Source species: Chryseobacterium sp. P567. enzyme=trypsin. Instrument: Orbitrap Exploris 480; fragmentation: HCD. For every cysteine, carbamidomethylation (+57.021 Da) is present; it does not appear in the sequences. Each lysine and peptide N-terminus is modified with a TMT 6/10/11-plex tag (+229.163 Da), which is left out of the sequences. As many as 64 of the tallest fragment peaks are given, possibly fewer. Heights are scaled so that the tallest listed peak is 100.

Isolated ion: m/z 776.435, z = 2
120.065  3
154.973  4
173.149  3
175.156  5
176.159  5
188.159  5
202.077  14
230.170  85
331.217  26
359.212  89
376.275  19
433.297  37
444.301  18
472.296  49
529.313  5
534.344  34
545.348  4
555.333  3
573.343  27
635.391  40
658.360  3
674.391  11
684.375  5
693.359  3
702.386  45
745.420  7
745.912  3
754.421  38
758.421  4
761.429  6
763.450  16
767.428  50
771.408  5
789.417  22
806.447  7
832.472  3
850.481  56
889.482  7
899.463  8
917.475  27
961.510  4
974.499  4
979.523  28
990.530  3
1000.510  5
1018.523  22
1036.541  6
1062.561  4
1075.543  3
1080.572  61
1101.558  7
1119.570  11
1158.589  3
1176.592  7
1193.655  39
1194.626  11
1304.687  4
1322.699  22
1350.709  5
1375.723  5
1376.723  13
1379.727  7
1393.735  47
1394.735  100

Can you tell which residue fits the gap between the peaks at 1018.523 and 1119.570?
The match is threonine (T): gap 101.047, residue mass 101.048.

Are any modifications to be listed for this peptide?
No, there is none to report.

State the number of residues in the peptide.
Its length is 10 residues.

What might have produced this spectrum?
1) EITESQTTGK [confident, 99%]

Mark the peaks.
b_1 359.21; intact tag 230.17; y_8 1080.57; y_6 850.48; prec-H2O 2+ 767.43; b_2 472.30; b_4 702.39; y_4 635.39; y_9 1193.66; y_2 433.30; y_3 534.34; y_7 979.52; b_6 917.48; b_3 573.34; a_1 331.22; b_7 1018.52; b_5 789.42; y_1 376.28; a_2 444.30; y_5 763.45; b_8 1119.57; a_4 674.39; b_6-H2O 899.46; b_9 1176.59; a_6 889.48; b_8-H2O 1101.56; b_4-H2O 684.38; b_5-H2O 771.41; b_7-H2O 1000.51; y_8-H2O 1062.56; y_7-H2O 961.51; a_3 545.35; a_7 990.53; y_6-H2O 832.47; b_9-H2O 1158.59; b_3-H2O 555.33

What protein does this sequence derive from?
NADH-quinone oxidoreductase subunit H (nuoH, A0A411DPH0, Chryseobacterium indologenes), residues 180 to 189.

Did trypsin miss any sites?
No missed sites.